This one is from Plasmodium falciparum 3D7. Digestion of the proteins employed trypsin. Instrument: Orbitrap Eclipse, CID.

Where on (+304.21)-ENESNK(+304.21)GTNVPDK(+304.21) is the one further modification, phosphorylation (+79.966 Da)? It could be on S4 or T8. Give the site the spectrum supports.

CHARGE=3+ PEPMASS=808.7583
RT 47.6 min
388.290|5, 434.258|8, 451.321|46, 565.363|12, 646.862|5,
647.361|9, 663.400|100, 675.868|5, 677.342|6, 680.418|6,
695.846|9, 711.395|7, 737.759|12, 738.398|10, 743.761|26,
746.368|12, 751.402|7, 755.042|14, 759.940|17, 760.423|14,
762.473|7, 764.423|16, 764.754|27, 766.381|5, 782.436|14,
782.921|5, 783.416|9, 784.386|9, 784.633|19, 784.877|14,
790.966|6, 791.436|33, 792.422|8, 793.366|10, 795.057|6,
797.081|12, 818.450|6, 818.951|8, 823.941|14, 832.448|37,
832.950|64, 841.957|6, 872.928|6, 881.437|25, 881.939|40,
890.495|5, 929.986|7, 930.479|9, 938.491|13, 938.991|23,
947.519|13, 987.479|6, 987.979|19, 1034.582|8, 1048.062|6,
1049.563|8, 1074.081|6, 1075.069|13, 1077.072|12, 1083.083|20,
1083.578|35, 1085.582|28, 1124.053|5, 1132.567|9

Assigned site S4: (+304.21)-ENES(+79.97)NK(+304.21)GTNVPDK(+304.21). With the modification on S4 there is a fit to b6²⁺ at 695.846, y9²⁺ at 790.966 and y7 at 1034.582; with it on T8 there is not.

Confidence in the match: 0.99
Peak labels: 434.258: b1, 451.321: y1, 646.862: b6-H3PO4²⁺, 663.400: y3, 677.342: b3, 695.846: b6²⁺, 746.368: b4-H3PO4, 762.473: y4, 782.921: b9-H3PO4²⁺, 790.966: y9²⁺, 832.448: b10-H3PO4²⁺, 832.950: b10-H3PO4²⁺ 13C, 872.928: b10-NH3²⁺, 881.437: b10²⁺, 881.939: b10²⁺ 13C, 929.986: y11-H2O²⁺, 930.479: y11-NH3²⁺, 938.491: b12-H3PO4²⁺, 938.991: y11²⁺, 987.479: b12²⁺, 1034.582: y7